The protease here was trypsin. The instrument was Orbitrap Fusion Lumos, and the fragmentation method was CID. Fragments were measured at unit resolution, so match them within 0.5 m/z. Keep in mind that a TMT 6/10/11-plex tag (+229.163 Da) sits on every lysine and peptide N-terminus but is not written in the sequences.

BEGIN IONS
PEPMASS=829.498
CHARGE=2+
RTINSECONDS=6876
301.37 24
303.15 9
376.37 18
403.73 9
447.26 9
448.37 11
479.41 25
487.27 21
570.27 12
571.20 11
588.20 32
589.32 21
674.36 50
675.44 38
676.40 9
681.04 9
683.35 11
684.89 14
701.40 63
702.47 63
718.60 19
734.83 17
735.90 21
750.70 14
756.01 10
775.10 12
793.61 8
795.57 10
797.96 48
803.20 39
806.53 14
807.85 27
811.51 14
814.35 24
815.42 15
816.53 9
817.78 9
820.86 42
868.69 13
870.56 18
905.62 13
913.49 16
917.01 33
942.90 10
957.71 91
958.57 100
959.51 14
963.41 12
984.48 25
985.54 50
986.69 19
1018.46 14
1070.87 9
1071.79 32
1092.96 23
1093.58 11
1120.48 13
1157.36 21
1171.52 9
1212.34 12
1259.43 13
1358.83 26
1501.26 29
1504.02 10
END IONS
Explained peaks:
376.37	y1
447.26	y2
674.36	y4
957.71	y7
479.41	y7++
1171.52	y9
487.27	b3
588.20	b4
701.40	b5
984.48	b8
570.27	b4-H2O
683.35	b5-H2O
820.86	precursor-H2O++
Peptide call: AVSTLPADVQAK (0.99)
Modifications: only the fixed ones; Molecular formula: C68[13C]8H130N16[15N]2O22; Calculated monoisotopic mass: 1656.9816 Da; Explained intensity: 28%; Backbone bonds with an ion: 6 of 11; Measured neutral mass: 1656.981 Da; Residues the ladder does not order: A1-S3, P6-D8, V9-Q10